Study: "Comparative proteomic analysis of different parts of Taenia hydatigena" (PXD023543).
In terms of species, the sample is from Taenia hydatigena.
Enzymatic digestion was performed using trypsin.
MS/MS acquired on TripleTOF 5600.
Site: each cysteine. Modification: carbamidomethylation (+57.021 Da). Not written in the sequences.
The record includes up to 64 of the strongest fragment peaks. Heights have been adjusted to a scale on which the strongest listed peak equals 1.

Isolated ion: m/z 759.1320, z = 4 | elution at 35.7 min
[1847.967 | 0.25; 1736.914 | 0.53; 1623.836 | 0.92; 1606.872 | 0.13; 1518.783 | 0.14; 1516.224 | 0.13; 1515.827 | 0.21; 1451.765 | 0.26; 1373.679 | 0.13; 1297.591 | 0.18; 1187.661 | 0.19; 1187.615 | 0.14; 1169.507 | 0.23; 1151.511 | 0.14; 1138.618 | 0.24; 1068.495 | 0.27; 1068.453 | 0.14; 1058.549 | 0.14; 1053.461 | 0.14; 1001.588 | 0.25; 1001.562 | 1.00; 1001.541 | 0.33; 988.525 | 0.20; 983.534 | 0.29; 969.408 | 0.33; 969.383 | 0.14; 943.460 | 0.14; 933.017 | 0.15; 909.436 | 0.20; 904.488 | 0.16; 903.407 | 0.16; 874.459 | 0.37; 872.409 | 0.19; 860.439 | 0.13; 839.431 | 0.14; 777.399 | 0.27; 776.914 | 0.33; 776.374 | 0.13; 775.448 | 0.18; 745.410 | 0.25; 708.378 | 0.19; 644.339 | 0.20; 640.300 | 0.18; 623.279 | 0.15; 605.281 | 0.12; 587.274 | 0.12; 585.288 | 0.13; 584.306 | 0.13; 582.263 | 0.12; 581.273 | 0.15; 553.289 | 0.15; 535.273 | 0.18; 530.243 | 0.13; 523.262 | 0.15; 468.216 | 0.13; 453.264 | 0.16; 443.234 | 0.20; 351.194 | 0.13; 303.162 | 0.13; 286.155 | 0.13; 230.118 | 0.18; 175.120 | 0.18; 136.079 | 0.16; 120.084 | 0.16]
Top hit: GTLDGHSDWVTQIATNAQHPELLLSSSR
How sure: good
Mods: none
Molecular formula: C130H205N39O45
Calculated monoisotopic mass: 3032.4952 Da
Mass error: +1.2 ppm
Bonds covered: 11 of 27
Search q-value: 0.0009
Protein match: Small ribosomal subunit protein RACK1 (TASK_LOCUS9175, A0A0R3WED7)
Protein positions: 9-36
Precursor neutral mass: 3032.499 Da
Stretches of unproven order: G1-H6, S7-W9, N16-Q18, P20-S27
Marked peaks:
175.120  y1
1001.562  y9
1138.618  y10
1451.765  y13
776.914  y14²⁺
1623.836  y15
1736.914  y16
983.534  y18²⁺
581.273  b6
969.408  b9
1068.495  b10
1169.507  b11
1297.591  b12
860.439  y16-NH3²⁺
1847.967  y17-NH3
1151.511  b11-H2O
640.300  b12-H2O²⁺
286.155  internal WV